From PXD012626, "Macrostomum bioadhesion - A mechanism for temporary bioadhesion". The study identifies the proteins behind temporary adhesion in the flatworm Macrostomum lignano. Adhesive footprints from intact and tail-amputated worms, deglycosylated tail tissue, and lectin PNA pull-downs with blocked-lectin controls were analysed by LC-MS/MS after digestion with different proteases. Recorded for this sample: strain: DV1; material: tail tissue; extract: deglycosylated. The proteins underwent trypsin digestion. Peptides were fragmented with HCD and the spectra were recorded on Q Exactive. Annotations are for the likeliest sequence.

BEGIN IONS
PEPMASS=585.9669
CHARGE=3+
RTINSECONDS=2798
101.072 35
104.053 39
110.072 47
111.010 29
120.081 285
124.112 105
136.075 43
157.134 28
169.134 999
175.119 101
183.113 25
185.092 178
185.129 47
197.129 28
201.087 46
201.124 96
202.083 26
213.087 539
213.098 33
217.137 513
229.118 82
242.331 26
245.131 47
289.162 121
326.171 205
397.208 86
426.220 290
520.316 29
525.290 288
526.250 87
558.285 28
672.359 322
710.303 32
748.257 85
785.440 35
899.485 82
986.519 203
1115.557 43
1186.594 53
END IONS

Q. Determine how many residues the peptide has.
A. Number of residues: 15.

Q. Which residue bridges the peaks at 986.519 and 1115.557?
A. The step is 129.038; glutamate (E) has residue mass 129.043 and matches it.

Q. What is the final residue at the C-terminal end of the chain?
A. That is arginine (R).

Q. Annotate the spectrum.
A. y1+ +R 175.119, y2+ +N 289.162, y3+ +H 426.220, y4+ +V 525.290, y5+ +F 672.359, y6+ +I 785.440, y7+ +N 899.485, y8+ +S 986.519, y9+ +E 1115.557, y9++ 558.285, y10+ +A 1186.594, b2+ +LM 245.131, a2+ 217.137, internal LA-CO 157.134, internal PD-CO 185.092, internal LA 185.129, internal AE 201.087, internal DL-CO 201.124, internal SN 202.083, internal PD 213.087, internal DL 229.118, internal PDL 326.171, internal PDLA 397.208, internal PDLAE 526.250, immonium M 104.053, immonium H 110.072, immonium F 120.081

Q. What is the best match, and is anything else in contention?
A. LMPDLAESNIFVHNR
Confidence: near certain, 99%

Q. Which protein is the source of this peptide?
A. UspA domain-containing protein (BOX15_Mlig030568g1, A0A267FK68), residues 88 to 102.

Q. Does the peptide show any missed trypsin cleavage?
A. Zero missed sites.

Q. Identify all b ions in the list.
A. b2.